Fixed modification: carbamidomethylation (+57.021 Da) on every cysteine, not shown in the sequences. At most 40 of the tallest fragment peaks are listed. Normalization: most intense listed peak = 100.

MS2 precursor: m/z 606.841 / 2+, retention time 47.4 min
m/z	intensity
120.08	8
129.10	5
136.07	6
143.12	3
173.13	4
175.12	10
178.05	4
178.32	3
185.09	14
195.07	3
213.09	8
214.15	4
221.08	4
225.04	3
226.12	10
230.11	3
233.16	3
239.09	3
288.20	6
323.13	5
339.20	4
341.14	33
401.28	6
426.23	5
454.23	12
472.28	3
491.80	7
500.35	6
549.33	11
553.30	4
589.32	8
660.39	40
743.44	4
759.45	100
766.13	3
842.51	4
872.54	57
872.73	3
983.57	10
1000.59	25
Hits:
1. DPQIVCVLLR	0.99
Calculated mass: 1211.6696 Da | Share of listed intensity explained: 81% | Backbone bonds with an ion: 9 of 9 | Measured neutral mass: 1211.667 Da | Residues the ladder does not order: none
Matched peaks: 175.12 [y1]; 185.09 [a2]; 195.07 [b2-H2O]; 213.09 [b2]; 226.12 [internal-PQ]; 288.20 [y2]; 323.13 [b3-H2O]; 339.20 [internal-PQI]; 341.14 [b3]; 401.28 [y3]; 426.23 [a4]; 454.23 [b4]; 500.35 [y4]; 549.33 [y9^2+]; 553.30 [b5]; 660.39 [y5]; 759.45 [y6]; 872.54 [y7]; 983.57 [y8-NH3]; 1000.59 [y8]

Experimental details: Peptides were produced with trypsin as the protease. The mass spectrometer used was LTQ Orbitrap Elite, with HCD as the fragmentation method.